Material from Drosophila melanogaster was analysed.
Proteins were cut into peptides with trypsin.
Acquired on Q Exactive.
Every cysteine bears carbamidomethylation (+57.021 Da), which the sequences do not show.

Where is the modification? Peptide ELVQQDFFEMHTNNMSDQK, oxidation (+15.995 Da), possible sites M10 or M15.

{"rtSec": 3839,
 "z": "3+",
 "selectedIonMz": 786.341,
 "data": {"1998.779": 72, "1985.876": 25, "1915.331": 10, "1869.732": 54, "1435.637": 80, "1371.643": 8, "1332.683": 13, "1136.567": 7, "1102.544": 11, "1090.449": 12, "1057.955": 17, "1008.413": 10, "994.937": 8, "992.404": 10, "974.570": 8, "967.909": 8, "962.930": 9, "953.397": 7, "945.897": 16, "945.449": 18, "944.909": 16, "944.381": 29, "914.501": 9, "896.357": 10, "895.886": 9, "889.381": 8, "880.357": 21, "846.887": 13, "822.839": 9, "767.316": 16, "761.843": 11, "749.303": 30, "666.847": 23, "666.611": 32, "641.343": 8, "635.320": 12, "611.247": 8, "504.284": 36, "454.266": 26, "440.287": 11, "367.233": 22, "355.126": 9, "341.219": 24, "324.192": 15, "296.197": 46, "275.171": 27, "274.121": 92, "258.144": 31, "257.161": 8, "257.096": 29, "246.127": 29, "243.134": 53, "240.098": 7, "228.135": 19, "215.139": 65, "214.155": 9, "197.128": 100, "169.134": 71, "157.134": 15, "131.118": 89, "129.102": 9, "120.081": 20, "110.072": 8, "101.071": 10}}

M15 carries the modification: ELVQQDFFEMHTNNM[Oxidation]SDQK. For y8 at 953.397 and y9 at 1090.449, M15 gives a match and placement on M10 gives none.

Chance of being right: 0.99
Peak assignments:
1998.779,y16-NH3
215.139,a2
1869.732,y15-H2O
243.134,b2
258.144,y2-NH3
749.303,y12++
944.381,y15++
275.171,y2
341.219,internal LVQ
880.357,y14++
120.081,immonium F
1057.955,y17++
324.192,b3-H2O
1090.449,y9
101.071,immonium Q
1008.413,y16++
129.102,y1-H2O
822.839,y13++
611.247,y10++
257.161,y2-H2O
110.072,immonium H
953.397,y8